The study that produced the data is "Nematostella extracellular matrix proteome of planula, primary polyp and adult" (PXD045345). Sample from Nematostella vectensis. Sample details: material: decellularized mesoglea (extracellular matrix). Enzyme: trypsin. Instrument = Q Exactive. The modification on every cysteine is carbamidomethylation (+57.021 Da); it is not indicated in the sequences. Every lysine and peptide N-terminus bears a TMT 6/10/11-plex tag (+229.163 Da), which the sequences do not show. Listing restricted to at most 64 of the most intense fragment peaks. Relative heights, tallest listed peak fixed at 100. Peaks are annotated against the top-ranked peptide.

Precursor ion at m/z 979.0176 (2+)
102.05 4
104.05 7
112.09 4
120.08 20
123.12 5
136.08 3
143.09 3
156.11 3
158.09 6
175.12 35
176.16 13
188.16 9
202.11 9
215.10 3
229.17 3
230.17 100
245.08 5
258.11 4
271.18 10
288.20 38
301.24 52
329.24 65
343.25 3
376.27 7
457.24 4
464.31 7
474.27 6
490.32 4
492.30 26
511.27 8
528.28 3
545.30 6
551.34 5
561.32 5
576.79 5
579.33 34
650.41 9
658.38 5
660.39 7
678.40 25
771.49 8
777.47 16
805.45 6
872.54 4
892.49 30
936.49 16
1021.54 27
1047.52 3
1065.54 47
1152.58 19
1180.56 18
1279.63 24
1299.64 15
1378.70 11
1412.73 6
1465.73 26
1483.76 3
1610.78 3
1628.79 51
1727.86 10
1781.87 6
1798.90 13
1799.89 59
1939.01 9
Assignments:
102.05 imm(E)
104.05 imm(M)
112.09 imm(R-NH3)
120.08 imm(F)
136.08 imm(Y)
158.09 y1-NH3
175.12 y1
215.10 int VD
230.17 tag ion
245.08 int DE
258.11 int AGE
271.18 y2-NH3
288.20 y2
301.24 a1
329.24 b1
457.24 y4-NH3
464.31 a2
474.27 y4
492.30 b2
528.28 y5-NH3
545.30 y5
551.34 a3
561.32 b3-H2O
579.33 b3
650.41 a4
658.38 y6
660.39 b4-H2O
678.40 b4
777.47 b5
805.45 y7
892.49 b6
936.49 y8
1021.54 b7
1047.52 y9-H2O
1065.54 y9
1152.58 b8
1180.56 y10
1279.63 y11
1299.64 b9
1378.70 y12
1412.73 b10
1465.73 y13
1483.76 b11
1610.78 y14-H2O
1628.79 y14
Possible identities:
* VYSVVDEMFLAGELR	very strong
PTMs: only the fixed ones
Chemical formula: C86[13C]4H142N19[15N]O26S
Intensity explained: 82%
Order taken from the database: G12-E13